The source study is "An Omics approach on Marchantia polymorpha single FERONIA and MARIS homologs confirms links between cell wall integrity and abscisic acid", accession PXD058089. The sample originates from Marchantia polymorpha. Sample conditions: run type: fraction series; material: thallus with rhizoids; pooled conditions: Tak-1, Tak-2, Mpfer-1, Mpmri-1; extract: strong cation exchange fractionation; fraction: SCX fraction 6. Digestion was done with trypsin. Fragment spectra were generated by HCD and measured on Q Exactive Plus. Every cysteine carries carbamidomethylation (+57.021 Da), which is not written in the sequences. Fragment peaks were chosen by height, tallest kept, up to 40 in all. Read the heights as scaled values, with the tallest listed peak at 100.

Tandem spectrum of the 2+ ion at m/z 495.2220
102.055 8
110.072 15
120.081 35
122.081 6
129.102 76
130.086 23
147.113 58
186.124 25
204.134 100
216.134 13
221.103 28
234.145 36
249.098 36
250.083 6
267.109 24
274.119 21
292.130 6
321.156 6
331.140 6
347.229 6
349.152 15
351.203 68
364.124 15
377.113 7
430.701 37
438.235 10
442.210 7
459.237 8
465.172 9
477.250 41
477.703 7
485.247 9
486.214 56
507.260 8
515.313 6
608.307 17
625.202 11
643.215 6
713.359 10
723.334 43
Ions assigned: a1 102.055, immonium H 110.072, y1-H2O 129.102, y1-NH3 130.086, y1 147.113, y2-H2O 216.134, y2 234.145, b2-H2O 249.098, b2 267.109, y3 347.229, b3-H2O 364.124, DTC internal 377.113, y7++ 430.701, b4-H2O 465.172, precursor-H2O++ 486.214, y4 507.260, y5 608.307, b5-H2O 625.202, b5 643.215, y6 723.334
Best match: EHDTCISK
Estimated confidence: 0.99
Runners-up: nothing close
Modified residues: only the fixed ones | Formula: C39H64N12O16S | Theoretical neutral mass: 988.4284 Da | Mass error: +1.1 ppm | Explained intensity: 55% | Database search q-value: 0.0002 | Order not shown by the fragments: none